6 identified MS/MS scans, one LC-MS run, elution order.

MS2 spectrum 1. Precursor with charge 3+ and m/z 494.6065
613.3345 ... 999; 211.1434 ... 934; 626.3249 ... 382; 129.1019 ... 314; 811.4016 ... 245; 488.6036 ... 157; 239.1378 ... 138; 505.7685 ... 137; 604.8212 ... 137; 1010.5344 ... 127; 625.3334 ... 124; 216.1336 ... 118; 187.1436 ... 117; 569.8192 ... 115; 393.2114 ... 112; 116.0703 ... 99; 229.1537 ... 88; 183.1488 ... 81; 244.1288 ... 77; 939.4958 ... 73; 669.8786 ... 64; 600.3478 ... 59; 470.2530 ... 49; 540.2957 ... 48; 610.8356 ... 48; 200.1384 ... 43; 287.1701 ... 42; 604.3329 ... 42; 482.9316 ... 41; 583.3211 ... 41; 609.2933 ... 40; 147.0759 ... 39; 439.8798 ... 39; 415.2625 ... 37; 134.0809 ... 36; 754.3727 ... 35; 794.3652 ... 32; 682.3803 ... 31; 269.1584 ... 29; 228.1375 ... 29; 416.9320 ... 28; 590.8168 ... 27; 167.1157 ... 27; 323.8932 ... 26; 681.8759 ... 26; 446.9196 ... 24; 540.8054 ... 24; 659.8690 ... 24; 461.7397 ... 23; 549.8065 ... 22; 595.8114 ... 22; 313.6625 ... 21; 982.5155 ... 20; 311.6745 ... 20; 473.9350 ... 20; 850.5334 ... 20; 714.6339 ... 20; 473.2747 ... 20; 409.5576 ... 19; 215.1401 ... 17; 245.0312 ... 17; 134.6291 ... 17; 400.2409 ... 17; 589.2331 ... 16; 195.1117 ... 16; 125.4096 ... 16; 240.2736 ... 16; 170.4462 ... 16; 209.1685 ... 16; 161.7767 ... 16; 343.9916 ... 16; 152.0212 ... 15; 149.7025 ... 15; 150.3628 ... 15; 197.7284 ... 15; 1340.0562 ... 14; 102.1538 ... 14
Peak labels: 613.3345 y11 2+, 626.3249 y5, 811.4016 y7, 488.6036 precursor-H2O 3+, 239.1378 b2-H2O, 505.7685 y9 2+, 604.8212 y11-NH3 2+, 1010.5344 y9, 216.1336 int(SK), 569.8192 y10 2+, 116.0703 a1, 229.1537 a2, 244.1288 y2, 939.4958 y8, 669.8786 y12 2+, 470.2530 y8 2+, 610.8356 b11-H2O 2+, 200.1384 int(KA), 287.1701 int(SKA), 604.3329 y11-H2O 2+, 609.2933 y5-NH3, 147.0759 y1, 415.2625 int(SKAK), 754.3727 y6, 269.1584 int(SKA-H2O), 446.9196 y12 3+, 461.7397 y8-NH3 2+, 313.6625 y5 2+
Likeliest peptide: (+42.01)-TISKAKGQPREPQ
Conf.: almost certain
Chemical formula: C63H108N20O21
Calculated monoisotopic mass: 1480.7998 Da
Mass error: -1.4 ppm

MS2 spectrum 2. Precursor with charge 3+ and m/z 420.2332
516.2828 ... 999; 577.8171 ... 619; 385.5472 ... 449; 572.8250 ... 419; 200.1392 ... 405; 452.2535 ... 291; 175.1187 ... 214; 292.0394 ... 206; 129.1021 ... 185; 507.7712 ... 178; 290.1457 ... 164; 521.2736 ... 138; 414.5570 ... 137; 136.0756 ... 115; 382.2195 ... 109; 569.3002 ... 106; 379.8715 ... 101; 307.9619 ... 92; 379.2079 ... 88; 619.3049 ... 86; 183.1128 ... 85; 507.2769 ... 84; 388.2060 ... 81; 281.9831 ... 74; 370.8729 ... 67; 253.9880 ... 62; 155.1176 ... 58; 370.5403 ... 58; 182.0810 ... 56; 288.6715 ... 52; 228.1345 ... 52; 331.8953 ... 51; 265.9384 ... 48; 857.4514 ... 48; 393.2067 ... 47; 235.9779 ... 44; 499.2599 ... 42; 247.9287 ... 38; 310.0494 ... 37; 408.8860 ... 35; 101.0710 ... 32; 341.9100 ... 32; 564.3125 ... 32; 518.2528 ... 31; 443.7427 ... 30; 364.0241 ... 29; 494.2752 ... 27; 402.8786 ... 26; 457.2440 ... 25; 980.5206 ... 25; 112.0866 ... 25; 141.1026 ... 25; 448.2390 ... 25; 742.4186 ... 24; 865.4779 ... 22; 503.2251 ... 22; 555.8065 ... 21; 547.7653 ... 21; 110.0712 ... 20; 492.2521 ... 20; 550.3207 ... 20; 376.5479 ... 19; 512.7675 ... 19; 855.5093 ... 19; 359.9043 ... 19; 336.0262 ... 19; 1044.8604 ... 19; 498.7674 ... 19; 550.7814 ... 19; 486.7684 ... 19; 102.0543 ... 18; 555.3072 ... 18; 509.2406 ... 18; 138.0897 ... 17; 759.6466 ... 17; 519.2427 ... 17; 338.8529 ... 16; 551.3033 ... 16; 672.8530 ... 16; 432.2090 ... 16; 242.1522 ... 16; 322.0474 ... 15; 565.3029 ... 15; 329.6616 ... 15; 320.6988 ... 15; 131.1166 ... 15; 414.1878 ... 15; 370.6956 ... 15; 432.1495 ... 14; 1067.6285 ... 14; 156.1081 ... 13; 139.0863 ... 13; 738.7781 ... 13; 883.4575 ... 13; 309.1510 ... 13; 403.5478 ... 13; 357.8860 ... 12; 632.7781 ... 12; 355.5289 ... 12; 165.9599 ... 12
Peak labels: 516.2828 y8 2+, 572.8250 y9 2+, 200.1392 a2, 452.2535 y7 2+, 175.1187 y1, 507.7712 y8-NH3 2+, 290.1457 y2, 414.5570 precursor-NH3 3+, 382.2195 y9 3+, 619.3049 y5, 507.2769 y8-H2O 2+, 388.2060 y6 2+, 228.1345 b2, 101.0710 imm. Q, 564.3125 y9-NH3 2+, 518.2528 y4, 443.7427 y7-NH3 2+, 112.0866 imm. R-NH3, 102.0543 imm. E, 242.1522 int(LQ), 320.6988 b5 2+
Likeliest peptide: NLQKRTVEDR
Conf.: almost certain
Chemical formula: C51H91N19O18
Calculated monoisotopic mass: 1257.6789 Da
Mass error: -0.9 ppm

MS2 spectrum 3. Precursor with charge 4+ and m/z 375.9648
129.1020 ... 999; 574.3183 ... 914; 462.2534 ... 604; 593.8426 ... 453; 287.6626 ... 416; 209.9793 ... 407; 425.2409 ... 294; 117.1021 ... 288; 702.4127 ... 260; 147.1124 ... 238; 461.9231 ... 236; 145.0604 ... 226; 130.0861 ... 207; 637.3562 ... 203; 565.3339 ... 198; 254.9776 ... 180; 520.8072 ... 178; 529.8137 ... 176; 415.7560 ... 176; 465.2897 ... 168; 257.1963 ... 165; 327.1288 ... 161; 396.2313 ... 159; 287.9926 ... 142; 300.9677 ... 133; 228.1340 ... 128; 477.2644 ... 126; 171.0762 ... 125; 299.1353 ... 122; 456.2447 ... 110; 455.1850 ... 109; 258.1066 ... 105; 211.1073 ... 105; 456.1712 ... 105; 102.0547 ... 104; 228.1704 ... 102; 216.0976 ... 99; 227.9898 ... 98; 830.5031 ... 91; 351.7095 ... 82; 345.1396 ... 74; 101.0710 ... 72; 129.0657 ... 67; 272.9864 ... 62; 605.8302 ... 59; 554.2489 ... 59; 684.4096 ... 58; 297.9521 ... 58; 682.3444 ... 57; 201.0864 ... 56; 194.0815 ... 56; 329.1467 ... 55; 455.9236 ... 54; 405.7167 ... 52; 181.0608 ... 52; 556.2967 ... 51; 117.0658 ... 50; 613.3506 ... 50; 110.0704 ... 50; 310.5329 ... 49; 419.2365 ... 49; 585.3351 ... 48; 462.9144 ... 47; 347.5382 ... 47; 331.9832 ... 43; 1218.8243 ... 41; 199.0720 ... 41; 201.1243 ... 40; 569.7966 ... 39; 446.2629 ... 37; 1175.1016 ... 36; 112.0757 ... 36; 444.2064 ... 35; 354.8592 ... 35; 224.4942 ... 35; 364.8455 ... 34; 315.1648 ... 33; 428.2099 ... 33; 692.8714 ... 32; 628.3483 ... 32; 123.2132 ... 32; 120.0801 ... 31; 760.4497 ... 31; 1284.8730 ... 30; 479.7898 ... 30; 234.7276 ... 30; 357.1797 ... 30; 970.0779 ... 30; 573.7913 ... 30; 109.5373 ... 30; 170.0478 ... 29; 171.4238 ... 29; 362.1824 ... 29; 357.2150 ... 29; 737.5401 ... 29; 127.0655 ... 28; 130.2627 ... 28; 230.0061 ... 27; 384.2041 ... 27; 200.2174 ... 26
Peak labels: 129.1020 y1-H2O, 574.3183 y6, 593.8426 y12 2+, 287.6626 y6 2+, 425.2409 y13 3+, 702.4127 y7, 147.1124 y1, 145.0604 int(SG), 130.0861 y1-NH3, 637.3562 y13 2+, 565.3339 y11 2+, 520.8072 y10-H2O 2+, 529.8137 y10 2+, 415.7560 y8 2+, 465.2897 y9 2+, 257.1963 int(KK), 396.2313 y12 3+, 228.1340 b2, 477.2644 y5, 258.1066 int(GAE), 211.1073 b2-NH3, 102.0547 imm. E, 228.1704 y2-H2O, 216.0976 int(QS), 830.5031 y8, 351.7095 y7 2+, 345.1396 int(SGAE), 101.0710 imm. Q, 129.0657 int(GA), 554.2489 b6-H2O, 684.4096 y7-H2O, 201.0864 int(AE), 329.1467 int(PGSS), 117.0658 int(SG-CO), 310.5329 y9 3+, 585.3351 y12-NH3 2+, 315.1648 b3, 428.2099 int(PGSSV), 692.8714 y14-NH3 2+, 628.3483 y13-H2O 2+, 357.2150 int(EVK)
Likeliest peptide: VQSGAEVKKPGSSVK
Conf.: almost certain
Chemical formula: C64H113N19O22
Calculated monoisotopic mass: 1499.8308 Da
Mass error: -0.4 ppm

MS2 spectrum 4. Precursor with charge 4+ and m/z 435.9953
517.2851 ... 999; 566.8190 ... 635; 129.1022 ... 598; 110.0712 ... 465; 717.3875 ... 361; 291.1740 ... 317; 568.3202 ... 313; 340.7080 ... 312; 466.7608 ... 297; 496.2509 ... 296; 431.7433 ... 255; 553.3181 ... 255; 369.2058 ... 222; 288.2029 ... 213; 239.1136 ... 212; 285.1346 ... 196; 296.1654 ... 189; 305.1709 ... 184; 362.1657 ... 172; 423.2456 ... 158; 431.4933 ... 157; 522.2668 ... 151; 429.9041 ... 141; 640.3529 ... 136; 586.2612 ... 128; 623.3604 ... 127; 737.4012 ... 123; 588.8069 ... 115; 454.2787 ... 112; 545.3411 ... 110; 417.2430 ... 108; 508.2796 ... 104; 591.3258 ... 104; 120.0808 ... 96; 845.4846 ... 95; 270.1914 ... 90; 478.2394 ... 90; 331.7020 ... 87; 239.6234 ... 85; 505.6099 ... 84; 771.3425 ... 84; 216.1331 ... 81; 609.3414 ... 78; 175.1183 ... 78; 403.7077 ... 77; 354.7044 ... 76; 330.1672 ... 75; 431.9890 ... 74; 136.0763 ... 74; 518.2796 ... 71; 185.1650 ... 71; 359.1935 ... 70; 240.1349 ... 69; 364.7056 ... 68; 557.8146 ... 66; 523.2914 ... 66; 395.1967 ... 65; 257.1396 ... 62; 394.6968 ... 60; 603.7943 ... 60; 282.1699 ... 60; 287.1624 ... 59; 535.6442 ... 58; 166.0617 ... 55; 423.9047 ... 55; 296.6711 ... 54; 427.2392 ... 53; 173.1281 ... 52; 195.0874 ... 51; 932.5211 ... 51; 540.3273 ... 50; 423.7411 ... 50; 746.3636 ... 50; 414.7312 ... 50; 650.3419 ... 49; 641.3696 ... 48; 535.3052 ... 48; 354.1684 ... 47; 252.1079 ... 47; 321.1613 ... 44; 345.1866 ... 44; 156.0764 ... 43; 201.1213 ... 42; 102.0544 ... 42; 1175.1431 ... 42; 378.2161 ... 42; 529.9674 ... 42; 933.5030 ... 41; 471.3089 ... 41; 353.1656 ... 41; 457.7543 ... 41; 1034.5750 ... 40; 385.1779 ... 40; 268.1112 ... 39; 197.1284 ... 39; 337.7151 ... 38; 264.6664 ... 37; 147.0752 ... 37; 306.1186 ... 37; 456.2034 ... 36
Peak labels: 517.2851 y9 2+, 566.8190 y10 2+, 110.0712 imm. H, 717.3875 y6, 466.7608 y8 2+, 496.2509 b4, 431.7433 precursor-NH3 4+, 288.2029 y2, 239.1136 b2, 296.1654 b5-H2O 2+, 305.1709 b5 2+, 423.2456 y7 2+, 431.4933 precursor-H2O 4+, 623.3604 y11 2+, 545.3411 y4, 417.2430 y3, 508.2796 y9-H2O 2+, 591.3258 b5-H2O, 845.4846 y7, 270.1914 y2-H2O, 478.2394 b4-H2O, 239.6234 b4-H2O 2+, 216.1331 int(SK), 175.1183 y1, 354.7044 b6 2+, 359.1935 y6 2+, 557.8146 y10-H2O 2+, 535.6442 y14 3+ isotope, 173.1281 int(VT-CO), 932.5211 y8, 414.7312 y7-NH3 2+, 535.3052 y14 3+, 201.1213 int(VT), 102.0544 imm. E, 378.2161 y10 3+, 457.7543 y8-H2O 2+
Likeliest peptide: HTEKLVTSKGDKELR
Conf.: almost certain
Chemical formula: C74H129N23O25
Calculated monoisotopic mass: 1739.9530 Da
Mass error: -0.5 ppm

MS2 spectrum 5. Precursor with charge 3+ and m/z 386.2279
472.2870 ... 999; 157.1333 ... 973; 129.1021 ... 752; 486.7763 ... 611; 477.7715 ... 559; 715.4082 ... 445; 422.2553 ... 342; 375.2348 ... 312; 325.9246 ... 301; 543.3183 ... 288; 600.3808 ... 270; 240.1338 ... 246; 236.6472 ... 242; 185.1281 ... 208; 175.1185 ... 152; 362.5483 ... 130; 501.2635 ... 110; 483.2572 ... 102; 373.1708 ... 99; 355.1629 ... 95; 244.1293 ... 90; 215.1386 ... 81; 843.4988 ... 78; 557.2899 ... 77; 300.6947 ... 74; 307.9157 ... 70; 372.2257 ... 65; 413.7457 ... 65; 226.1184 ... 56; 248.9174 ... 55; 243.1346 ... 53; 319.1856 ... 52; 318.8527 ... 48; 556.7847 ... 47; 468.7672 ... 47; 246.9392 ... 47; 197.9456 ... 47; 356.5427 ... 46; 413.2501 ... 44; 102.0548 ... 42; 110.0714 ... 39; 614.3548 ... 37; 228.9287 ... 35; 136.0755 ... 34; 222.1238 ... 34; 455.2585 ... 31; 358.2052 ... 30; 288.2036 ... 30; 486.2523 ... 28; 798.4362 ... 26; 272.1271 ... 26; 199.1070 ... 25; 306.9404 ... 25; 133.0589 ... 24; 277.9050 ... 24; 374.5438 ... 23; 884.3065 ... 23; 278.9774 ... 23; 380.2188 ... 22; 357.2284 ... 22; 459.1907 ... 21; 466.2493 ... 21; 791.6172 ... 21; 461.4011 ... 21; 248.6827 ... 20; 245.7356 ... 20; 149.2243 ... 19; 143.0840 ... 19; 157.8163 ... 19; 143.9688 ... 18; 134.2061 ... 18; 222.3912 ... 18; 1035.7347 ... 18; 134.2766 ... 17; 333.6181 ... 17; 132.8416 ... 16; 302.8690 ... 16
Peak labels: 472.2870 y4, 157.1333 a2, 486.7763 y8 2+, 477.7715 y8-H2O 2+, 715.4082 y6, 422.2553 y7 2+, 375.2348 y3, 543.3183 y9 2+, 600.3808 y5, 236.6472 y4 2+, 185.1281 b2, 175.1185 y1, 362.5483 y9 3+, 501.2635 int(EKDK), 373.1708 int(EKD), 355.1629 int(EKD-H2O), 244.1293 int(KD), 215.1386 int(LE-CO), 843.4988 y7, 557.2899 b5, 300.6947 y5 2+, 372.2257 int(KDK), 413.7457 y7-NH3 2+, 243.1346 int(LE), 413.2501 y7-H2O 2+, 102.0548 imm. E, 455.2585 y4-NH3, 358.2052 y6 2+, 288.2036 y2, 486.2523 int(LEKD)
Likeliest peptide: ALEKDKPSLR
Conf.: almost certain
Chemical formula: C50H89N15O16
Calculated monoisotopic mass: 1155.6612 Da
Mass error: +0.6 ppm

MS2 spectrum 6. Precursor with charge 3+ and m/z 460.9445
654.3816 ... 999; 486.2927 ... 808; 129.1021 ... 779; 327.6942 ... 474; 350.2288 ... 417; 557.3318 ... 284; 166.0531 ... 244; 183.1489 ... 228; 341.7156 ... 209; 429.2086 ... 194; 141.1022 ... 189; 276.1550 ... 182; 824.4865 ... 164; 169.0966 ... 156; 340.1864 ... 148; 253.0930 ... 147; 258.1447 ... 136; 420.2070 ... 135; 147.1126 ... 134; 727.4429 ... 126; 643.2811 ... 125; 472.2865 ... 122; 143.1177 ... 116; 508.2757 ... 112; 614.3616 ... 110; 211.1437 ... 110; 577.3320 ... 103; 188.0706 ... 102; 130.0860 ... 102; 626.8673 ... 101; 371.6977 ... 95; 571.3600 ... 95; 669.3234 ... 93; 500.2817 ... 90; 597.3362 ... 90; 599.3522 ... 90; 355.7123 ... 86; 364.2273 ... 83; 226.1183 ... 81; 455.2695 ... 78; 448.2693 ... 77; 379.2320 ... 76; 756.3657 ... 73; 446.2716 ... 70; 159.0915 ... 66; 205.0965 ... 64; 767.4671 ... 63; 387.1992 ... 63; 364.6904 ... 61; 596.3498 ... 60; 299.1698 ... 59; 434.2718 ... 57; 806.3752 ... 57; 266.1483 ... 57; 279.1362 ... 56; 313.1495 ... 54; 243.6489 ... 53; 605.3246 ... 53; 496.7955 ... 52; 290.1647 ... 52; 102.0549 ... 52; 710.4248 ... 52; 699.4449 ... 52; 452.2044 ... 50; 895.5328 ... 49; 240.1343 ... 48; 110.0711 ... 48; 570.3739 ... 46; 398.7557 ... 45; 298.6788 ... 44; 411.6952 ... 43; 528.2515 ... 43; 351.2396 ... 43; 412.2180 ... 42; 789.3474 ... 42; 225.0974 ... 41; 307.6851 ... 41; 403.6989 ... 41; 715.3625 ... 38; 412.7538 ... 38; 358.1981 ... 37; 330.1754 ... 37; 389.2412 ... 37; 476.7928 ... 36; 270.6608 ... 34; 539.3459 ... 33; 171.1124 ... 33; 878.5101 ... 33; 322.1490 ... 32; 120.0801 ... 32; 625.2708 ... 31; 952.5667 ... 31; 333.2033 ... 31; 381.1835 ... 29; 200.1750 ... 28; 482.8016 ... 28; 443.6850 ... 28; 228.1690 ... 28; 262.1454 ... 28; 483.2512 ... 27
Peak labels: 654.3816 y6, 486.2927 y4, 129.1021 y1-H2O, 327.6942 y6 2+, 557.3318 b5, 141.1022 int(PA-CO), 276.1550 y2, 824.4865 b8, 169.0966 int(PA), 340.1864 int(PIE), 258.1447 y2-H2O, 147.1126 y1, 727.4429 b7, 143.1177 int(GL-CO), 508.2757 int(PAPIE), 614.3616 b6, 211.1437 b2-NH3, 577.3320 y11 2+, 130.0860 y1-NH3, 626.8673 y12 2+, 597.3362 b6-NH3, 355.7123 b7-NH3 2+, 364.2273 b7 2+, 455.2695 precursor-NH3 3+, 448.2693 b9 2+, 379.2320 int(LPAP), 767.4671 y7, 387.1992 int(SNKG), 596.3498 b6-H2O, 299.1698 b6-NH3 2+, 266.1483 int(PAP), 243.6489 y4 2+, 496.7955 b10 2+, 102.0549 imm. E, 710.4248 b7-NH3, 895.5328 b9, 298.6788 b6-H2O 2+, 412.2180 b4-NH3, 307.6851 b6 2+, 412.7538 b8 2+, 330.1754 int(SNK), 389.2412 y3, 476.7928 y9 2+, 270.6608 b5-NH3 2+, 171.1124 int(GL), 878.5101 b9-NH3, 952.5667 y9, 200.1750 a2, 228.1690 b2
Likeliest peptide: KVSNKGLPAPIEK
Conf.: almost certain
Chemical formula: C62H109N17O18
Calculated monoisotopic mass: 1379.8136 Da
Mass error: -1.4 ppm

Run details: In terms of species, the sample is from Homo sapiens. Fragmentation technique: HCD.